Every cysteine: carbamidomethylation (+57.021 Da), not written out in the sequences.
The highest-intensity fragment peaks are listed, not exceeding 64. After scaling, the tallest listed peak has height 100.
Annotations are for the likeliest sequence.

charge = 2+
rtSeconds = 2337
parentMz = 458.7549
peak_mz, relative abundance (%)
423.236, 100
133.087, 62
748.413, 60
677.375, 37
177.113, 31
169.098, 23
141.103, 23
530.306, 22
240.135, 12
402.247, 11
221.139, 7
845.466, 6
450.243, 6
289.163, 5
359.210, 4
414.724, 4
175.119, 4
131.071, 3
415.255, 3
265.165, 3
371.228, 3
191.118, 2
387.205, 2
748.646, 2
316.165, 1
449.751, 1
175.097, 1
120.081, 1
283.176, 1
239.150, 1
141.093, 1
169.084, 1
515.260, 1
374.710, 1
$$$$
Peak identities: 175.12 -> y1+, 289.16 -> y2+, 402.25 -> y3+, 530.31 -> y4+, 677.38 -> y5+, 748.41 -> y6+, 374.71 -> y6++, 845.47 -> y7+, 423.24 -> y7++, 169.10 -> b2+, 240.14 -> b3+, 387.21 -> b4+, 515.26 -> b5+, 414.72 -> y7-NH3++, 141.10 -> a2+, 359.21 -> a4+, 449.75 -> prec-H2O++, 450.24 -> prec-NH3++, 316.17 -> int PAF, 120.08 -> immonium F
Best match: APAFQLNR
Certainty: 0.99
Calculated mass: 915.4926 Da; Error: +2.8 ppm; From protein: PILR alpha-associated neural protein (PIANP, Q8IYJ0); Residues the ladder does not order: none

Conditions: The sample material stems from Homo sapiens. Method used for fragmentation: HCD.